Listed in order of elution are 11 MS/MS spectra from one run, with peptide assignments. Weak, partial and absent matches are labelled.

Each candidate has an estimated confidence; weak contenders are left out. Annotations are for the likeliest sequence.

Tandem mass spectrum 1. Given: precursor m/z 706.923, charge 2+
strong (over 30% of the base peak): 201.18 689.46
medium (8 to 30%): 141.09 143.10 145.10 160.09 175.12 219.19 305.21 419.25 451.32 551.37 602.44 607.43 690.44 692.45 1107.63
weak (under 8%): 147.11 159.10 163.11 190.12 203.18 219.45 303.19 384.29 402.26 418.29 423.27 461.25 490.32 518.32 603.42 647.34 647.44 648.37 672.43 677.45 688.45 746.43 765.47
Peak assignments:
451.32 y1 +K(+304.21)
765.47 y5
419.25 b1 +(+304.21)-N
518.32 b2 +V
746.43 b4 +EV
490.32 a2
305.21 cleaved tag
Putative peptide: (+304.21)-NVEVGGTK(+304.21) isolated at M+1
How sure: 0.75
Close rivals: none of these - 0.25

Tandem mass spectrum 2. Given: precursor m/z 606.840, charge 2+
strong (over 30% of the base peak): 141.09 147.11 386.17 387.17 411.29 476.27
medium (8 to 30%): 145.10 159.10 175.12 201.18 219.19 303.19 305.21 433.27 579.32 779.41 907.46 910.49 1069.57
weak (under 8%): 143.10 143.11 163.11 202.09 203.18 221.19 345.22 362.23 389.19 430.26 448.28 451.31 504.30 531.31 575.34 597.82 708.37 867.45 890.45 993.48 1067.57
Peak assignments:
175.12 y1 +R
345.22 y3 +VA
708.37 y6 +AYE
779.41 y7 +A
433.27 b1 +(+304.21)-Q
504.30 b2 +A
575.34 b3 +A
867.45 b5 +YE
597.82 prec-NH3(2+)
Putative peptide: (+304.21)-QAAYEVAR isolated at M+1
How sure: 0.65
Close rivals: none of these - 0.35

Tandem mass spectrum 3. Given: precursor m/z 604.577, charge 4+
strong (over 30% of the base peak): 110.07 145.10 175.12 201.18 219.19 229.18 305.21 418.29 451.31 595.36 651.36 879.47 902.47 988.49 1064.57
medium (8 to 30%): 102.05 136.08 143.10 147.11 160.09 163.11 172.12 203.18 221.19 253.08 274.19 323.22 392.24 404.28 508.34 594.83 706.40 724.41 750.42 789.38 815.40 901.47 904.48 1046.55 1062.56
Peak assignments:
451.31 y1 +K(+304.21)
508.34 y2 +G
595.36 y3 +S
724.41 y4 +E
651.36 b4
750.42 b5 +V
879.47 b6 +E
706.40 y4-H2O
902.47 y16-H2O(2+)
102.05 imm(E)
305.21 cleaved tag
Putative peptide: (+304.21)-TSTGVEIN(+0.98)AGGTNALESGK(+304.21)
How sure: 0.35
Close rivals: (+304.21)-TSTGVEINAGGTN(+0.98)ALESGK(+304.21) - 0.30; (+304.21)-TSTGVEINAGGTNALESGK(+304.21) isolated at M+1 - 0.20

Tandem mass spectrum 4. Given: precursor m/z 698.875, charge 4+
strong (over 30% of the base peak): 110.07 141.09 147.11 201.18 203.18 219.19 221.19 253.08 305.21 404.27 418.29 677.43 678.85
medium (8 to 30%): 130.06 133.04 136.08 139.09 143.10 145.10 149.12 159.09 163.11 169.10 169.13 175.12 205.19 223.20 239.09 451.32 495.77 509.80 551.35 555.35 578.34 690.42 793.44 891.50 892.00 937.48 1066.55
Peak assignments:
451.32 y1 +K(+304.21)
555.35 y4(2+) +PEK(+304.21)
793.44 y9(2+)
891.50 y11(2+) +PV
578.34 b3 +(+304.21)-SSV
133.04 imm(C(cam))
159.09 imm(W)
892.00 y11(2+) iso1
Putative peptide: (+304.21)-SSVWSC(+57.02)PVGSSMNPEK(+304.21)K(+304.21)
How sure: 0.80
Close rivals: none of these - 0.20

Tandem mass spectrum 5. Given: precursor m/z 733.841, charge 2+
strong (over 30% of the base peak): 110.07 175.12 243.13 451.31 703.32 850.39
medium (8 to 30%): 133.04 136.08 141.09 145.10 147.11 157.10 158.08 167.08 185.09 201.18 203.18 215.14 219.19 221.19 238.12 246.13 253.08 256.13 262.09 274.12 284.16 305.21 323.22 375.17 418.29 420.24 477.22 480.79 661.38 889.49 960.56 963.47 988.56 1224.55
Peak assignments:
175.12 y1 +R
477.22 y4 +AAC(+57.02)
703.32 y6 +PE
850.39 y7 +F
963.47 y8 +L
1224.55 y10 +TC(+57.02)
243.13 b2 +LE
215.14 a2
375.17 internal-TC(+57.02)L
133.04 imm(C(cam))
Putative peptide: LETC(+57.02)LFPEAAC(+57.02)R
How sure: 0.99
Explained intensity: 37%
Backbone bonds with an ion: 6 of 11

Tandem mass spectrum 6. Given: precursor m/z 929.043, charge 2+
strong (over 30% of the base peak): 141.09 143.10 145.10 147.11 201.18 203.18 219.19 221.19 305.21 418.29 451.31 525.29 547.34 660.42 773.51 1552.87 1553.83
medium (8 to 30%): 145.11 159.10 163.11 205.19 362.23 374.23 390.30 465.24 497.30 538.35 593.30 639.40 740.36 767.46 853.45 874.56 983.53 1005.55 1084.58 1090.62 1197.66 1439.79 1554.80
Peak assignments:
451.31 y1 +K(+304.21)
538.35 y2 +S
639.40 y3 +T
767.46 y4 +Q
983.53 y6 +TD
1084.58 y7 +T
1197.66 y8 +I
1439.79 y10 +EI
418.29 b1 +(+304.21)-L
547.34 b2 +E
660.42 b3 +I
773.51 b4 +I
874.56 b5 +T
1090.62 b7 +TD
390.30 a1
Putative peptide: (+304.21)-LEIITTDQTSK(+304.21)
How sure: 0.99
Explained intensity: 40%
Backbone bonds with an ion: 9 of 10

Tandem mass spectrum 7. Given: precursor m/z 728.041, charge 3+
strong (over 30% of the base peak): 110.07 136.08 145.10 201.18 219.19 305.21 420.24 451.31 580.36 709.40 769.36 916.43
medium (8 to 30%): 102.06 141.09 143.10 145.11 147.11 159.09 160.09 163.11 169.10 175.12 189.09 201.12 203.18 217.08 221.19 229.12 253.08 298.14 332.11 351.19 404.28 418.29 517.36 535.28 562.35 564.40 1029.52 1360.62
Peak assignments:
451.31 y1 +K(+304.21)
580.36 y2 +E
709.40 y3 +E
420.24 b1 +(+304.21)-D
769.36 b4 +FSD
916.43 b5 +F
1029.52 b6 +L
1360.62 b9 +SED
562.35 y2-H2O
332.11 internal-SED
102.06 imm(E)
Putative peptide: (+304.21)-DFSDFLSEDLEEK(+304.21)
How sure: 0.99
Explained intensity: 37%
Backbone bonds with an ion: 8 of 12
Source protein: procollagen-proline 4-dioxygenase (C7M84_002584, A0A3R7PVX0)
Protein's organism: Penaeus vannamei

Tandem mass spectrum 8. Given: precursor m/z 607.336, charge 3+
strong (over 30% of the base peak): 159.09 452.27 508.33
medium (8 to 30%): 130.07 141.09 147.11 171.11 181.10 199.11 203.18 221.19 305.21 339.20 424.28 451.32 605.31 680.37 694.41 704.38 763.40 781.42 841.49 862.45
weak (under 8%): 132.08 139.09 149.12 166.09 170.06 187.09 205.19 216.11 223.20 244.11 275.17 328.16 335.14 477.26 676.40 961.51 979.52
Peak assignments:
451.32 y1 +K(+304.21)
508.33 y2 +G
694.41 y3 +W
841.49 y4 +F
452.27 b1 +(+304.21)-F
680.37 b3 +PM
781.42 b4 +T
979.52 b6 +PT
339.20 y3-NH3(2+)
763.40 b4-H2O
961.51 b6-H2O
424.28 a1
171.11 internal-TP-CO
181.10 internal-TP-H2O
199.11 internal-TP
216.11 internal-WG-CO
244.11 internal-WG
159.09 imm(W)
Putative peptide: (+304.21)-FPMTPTFWGK(+304.21)
How sure: 0.99
Explained intensity: 66%
Backbone bonds with an ion: 7 of 9
Source protein: Angiotensin-converting enzyme (C7M84_002895, A0A3R7PPB7)
Protein's organism: Penaeus vannamei

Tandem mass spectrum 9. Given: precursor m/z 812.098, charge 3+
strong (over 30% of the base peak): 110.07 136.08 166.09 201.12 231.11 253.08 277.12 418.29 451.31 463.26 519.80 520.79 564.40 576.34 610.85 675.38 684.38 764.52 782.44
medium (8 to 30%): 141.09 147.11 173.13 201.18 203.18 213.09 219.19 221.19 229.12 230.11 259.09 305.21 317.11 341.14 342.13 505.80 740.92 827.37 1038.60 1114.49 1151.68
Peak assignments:
166.09 y1 +F
418.29 b1 +(+304.21)-L
463.26 b5(2+)
1038.60 b6 +I
519.80 b6(2+)
1151.68 b7 +I
576.34 b7(2+)
684.38 b9(2+) +SE
740.92 b10(2+) +L
277.12 y2-H2O
610.85 b8-H2O(2+)
675.38 b9-H2O(2+)
782.44 b11-H2O(2+)
173.13 internal-IS-CO
201.12 internal-IS
229.12 internal-VE
230.11 internal-TQ
110.07 imm(H)
Putative peptide: (+304.21)-LHQNQIISELTTQETVEF
How sure: 0.90
Explained intensity: 57%
Backbone bonds with an ion: 7 of 17
Source protein: Peptidase M28 domain-containing protein (C7M84_012066, A0A423SZU1)
Protein's organism: Penaeus vannamei

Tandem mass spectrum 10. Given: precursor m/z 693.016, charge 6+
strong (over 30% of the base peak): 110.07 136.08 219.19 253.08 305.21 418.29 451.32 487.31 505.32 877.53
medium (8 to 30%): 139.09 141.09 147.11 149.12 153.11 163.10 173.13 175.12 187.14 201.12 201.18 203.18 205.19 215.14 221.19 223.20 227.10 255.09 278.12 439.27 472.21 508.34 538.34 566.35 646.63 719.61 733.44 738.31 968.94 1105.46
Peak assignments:
175.12 y1 +R
472.21 y3 +HC(+57.02)
738.31 y5 +HE
1105.46 y8 +GFY
968.94 y15(2+)
418.29 b1 +(+304.21)-L
505.32 b2 +S
733.44 b4 +LD
487.31 b2-H2O
110.07 imm(H)
136.08 imm(Y)
Putative peptide: (+304.21)-LSLDTN(+0.98)GC(+57.02)IYK(+304.21)GTAIHELMHAIGFYHEHC(+57.02)R
How sure: 0.75
Close rivals: (+304.21)-LSLDTNGC(+57.02)IYK(+304.21)GTAIHELMHAIGFYHEHC(+57.02)R isolated at M+1 - 0.10
Source protein: Metalloendopeptidase (C7M84_020532, A0A3R7QAF3)
Protein's organism: Penaeus vannamei

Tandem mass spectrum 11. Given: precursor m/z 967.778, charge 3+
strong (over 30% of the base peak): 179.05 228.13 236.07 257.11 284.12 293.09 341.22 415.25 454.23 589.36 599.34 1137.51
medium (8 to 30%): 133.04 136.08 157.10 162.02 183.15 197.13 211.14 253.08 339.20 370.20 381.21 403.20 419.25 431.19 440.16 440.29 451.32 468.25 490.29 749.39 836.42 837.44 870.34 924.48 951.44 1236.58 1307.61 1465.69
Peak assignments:
179.05 y1 +C(+57.02)
236.07 y2 +G
293.09 y3 +G
440.16 y4 +F
870.34 y8
419.25 b1 +(+304.21)-N
490.29 b2 +A
589.36 b3 +V
749.39 b4 +C(+57.02)
836.42 b5 +S
951.44 b6 +N(+0.98)
1137.51 b8 +GE
1236.58 b9 +V
1307.61 b10 +A
1465.69 b12 +GT
228.13 internal-VAG
284.12 internal-PAD
339.20 internal-PIQ
431.19 internal-PADF
454.23 internal-PIQD
133.04 imm(C(cam))
Putative peptide: (+304.21)-NAVC(+57.02)SN(+0.98)GEVAGTPIQDLPADFFGGC(+57.02)
How sure: 0.99
Explained intensity: 55%
Backbone bonds with an ion: 15 of 24
Source protein: Putative chondroadherin-like protein (C7M84_004348, A0A423TKQ5)
Protein's organism: Penaeus vannamei

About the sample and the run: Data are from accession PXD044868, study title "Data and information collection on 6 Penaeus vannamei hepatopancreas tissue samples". In terms of species, the sample is from Penaeus vannamei. Sample details: material: hepatopancreas; treatment: white spot syndrome virus infection; time: 12 h post infection. Digestion enzyme: trypsin. MS used: Q Exactive HF.